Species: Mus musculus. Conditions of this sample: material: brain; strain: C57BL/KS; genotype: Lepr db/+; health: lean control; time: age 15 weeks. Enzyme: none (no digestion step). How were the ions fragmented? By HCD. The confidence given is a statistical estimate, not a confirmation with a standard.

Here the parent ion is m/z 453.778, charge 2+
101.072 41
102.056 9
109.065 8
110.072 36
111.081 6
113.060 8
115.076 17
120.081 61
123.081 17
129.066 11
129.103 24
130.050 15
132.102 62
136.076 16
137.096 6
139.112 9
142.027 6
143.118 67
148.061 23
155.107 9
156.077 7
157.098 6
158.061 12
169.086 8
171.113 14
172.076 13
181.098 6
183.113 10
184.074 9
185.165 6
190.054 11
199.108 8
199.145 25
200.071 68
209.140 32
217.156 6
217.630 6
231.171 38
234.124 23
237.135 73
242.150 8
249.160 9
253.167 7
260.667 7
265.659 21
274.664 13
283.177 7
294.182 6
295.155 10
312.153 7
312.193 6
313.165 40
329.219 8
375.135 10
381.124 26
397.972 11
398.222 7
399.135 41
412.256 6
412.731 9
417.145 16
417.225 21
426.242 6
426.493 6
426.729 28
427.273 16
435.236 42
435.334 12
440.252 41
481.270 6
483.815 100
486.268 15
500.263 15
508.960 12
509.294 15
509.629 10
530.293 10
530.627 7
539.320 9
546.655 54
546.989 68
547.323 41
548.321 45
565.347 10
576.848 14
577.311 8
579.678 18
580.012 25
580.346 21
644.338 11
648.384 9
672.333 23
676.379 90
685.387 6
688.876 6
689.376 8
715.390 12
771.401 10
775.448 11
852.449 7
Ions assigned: y1 = 132.10, y2 = 231.17, b2 = 199.11, b3 = 312.19, b4 = 440.25, b5 = 539.32, b6 = 676.38, b7 = 775.45, b2-H2O = 181.10, b3-H2O = 294.18, a2 = 171.11, a4 = 412.26, a6 = 648.38, Imm-Q = 101.07, Imm-H = 110.07
Interpretation: TPLQVHVL, probability 90%; or HVPTLQVL, probability 5%
Mods: none
Formula: C42H71N11O11
Backbone bonds with an ion: 6 of 7
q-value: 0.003
Residues whose order the peaks leave open: T1-P2